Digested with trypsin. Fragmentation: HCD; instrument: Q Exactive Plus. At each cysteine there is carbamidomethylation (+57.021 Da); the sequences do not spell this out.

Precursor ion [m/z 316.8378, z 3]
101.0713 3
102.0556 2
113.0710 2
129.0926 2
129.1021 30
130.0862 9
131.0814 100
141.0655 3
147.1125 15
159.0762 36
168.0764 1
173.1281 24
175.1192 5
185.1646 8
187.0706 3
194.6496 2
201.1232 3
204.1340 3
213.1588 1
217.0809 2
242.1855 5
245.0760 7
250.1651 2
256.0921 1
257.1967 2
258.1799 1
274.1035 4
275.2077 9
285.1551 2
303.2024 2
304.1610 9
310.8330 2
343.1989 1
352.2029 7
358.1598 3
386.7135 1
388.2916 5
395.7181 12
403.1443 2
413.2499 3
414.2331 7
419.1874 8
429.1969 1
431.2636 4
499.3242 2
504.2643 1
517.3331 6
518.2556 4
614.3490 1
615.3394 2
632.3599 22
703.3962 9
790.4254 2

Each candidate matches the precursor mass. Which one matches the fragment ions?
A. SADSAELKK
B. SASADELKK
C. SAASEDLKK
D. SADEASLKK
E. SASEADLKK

B, namely SASADELKK. b and y ions with a match: 9 for A, 11 for B, 8 for C, 9 for D and 9 for E.

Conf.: secure, 99%
Fragment ions:
* 147.1125 = y1
* 275.2077 = y2
* 388.2916 = y3
* 194.6496 = y3++
* 517.3331 = y4
* 632.3599 = y5
* 703.3962 = y6
* 352.2029 = y6++
* 790.4254 = y7
* 395.7181 = y7++
* 159.0762 = b2
* 129.1021 = y1-H2O
* 130.0862 = y1-NH3
* 257.1967 = y2-H2O
* 258.1799 = y2-NH3
* 499.3242 = y4-H2O
* 250.1651 = y4-H2O++
* 614.3490 = y5-H2O
* 615.3394 = y5-NH3
* 343.1989 = y6-H2O++
* 386.7135 = y7-H2O++
* 141.0655 = b2-H2O
* 131.0814 = a2
* 310.8330 = p-H2O+++
* 187.0706 = int. AD
* 217.0809 = int. DE-CO
* 242.1855 = int. LK
* 245.0760 = int. DE
* 256.0921 = int. SAD-H2O
* 274.1035 = int. SAD
* 358.1598 = int. DEL
* 403.1443 = int. SADE
* 429.1969 = int. ADEL
* 102.0556 = imm(E)